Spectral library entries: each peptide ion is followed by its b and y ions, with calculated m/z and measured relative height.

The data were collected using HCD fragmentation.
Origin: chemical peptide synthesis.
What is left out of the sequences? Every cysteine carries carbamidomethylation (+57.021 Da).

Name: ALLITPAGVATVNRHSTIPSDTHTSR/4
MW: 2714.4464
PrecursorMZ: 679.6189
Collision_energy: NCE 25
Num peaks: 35
175.119 1 y1
185.128 29 b2
298.213 36 b3
301.156 3 y5++
363.199 1 y3
411.297 8 b4
450.712 6 y8++
500.258 1 y4
507.254 1 y9++
512.344 9 b5
601.294 4 y11++
601.305 4 y5
627.317 1 y17+++
660.340 1 y18+++
669.823 1 y12++
679.347 49 y19+++
703.026 3 y20+++
716.332 1 y6
735.377 100 y21+++
747.874 1 y13++
769.060 79 y22+++
804.896 2 y14++
806.754 24 y23+++
844.449 18 y24+++
854.430 2 y15++
900.417 12 y8
904.954 4 y16++
940.472 8 y17++
990.006 1 y18++
1013.501 1 y9
1018.517 4 y19++
1054.036 2 y20++
1102.562 7 y21++
1114.549 1 y10
1153.086 2 y22++

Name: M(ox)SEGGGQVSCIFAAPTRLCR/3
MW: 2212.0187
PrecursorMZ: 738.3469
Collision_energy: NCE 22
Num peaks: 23
175.119 1 y1
235.075 27 b2
364.117 19 b3
401.721 2 y6++
421.139 4 b4
437.240 3 y7++
472.758 2 y8++
478.160 2 b5
535.182 1 b6
546.293 4 y9++
602.835 1 y10++
663.240 3 b7
682.850 6 y11++
726.366 46 y12++
762.309 3 b8
775.900 28 y13++
839.929 10 y14++
868.440 19 y15++
896.951 27 y16++
925.462 100 y17++
939.945 1 b18++
989.983 43 y18++
1033.499 16 y19++

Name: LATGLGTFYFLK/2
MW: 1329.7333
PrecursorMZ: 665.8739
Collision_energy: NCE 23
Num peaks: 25
147.113 19 y1
185.128 71 b2
260.197 12 y2
286.176 29 b3
343.198 23 b4
407.265 14 y3
456.282 35 b5
494.779 7 y8++
513.303 7 b6
523.289 3 y9++
570.329 12 y4
573.813 89 y10++
609.332 13 y11++
614.351 7 b7
717.397 14 y5
761.419 3 b8
818.445 18 y6
875.466 100 y7
924.483 3 b9
988.550 18 y8
1045.572 37 y9
1071.551 3 b10
1146.619 48 y10
1184.635 3 b11
1217.656 10 y11

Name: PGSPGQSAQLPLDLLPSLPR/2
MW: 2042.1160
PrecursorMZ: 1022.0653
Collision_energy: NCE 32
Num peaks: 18
155.081 7 b2
175.119 16 y1
242.114 6 b3
272.172 16 y2
524.246 9 b6
569.341 58 y5
682.315 6 b8
682.425 6 y6
795.509 19 y7
810.374 13 b9
901.512 28 y17++
923.458 18 b10
1120.672 100 y10
1233.757 24 y11
1361.815 15 y12
1432.852 16 y13
1474.790 7 b15
1519.884 17 y14

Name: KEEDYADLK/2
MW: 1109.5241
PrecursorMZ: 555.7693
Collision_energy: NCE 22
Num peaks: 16
147.113 13 y1
258.145 2 b2
260.197 100 y2
375.224 2 y3
387.187 2 b3
426.175 1 b7++
446.261 2 y4
502.214 12 b4
609.324 14 y5
665.278 2 b5
724.351 5 y6
736.315 3 b6
851.342 87 b7
853.394 17 y7
964.426 13 b8
982.436 35 y8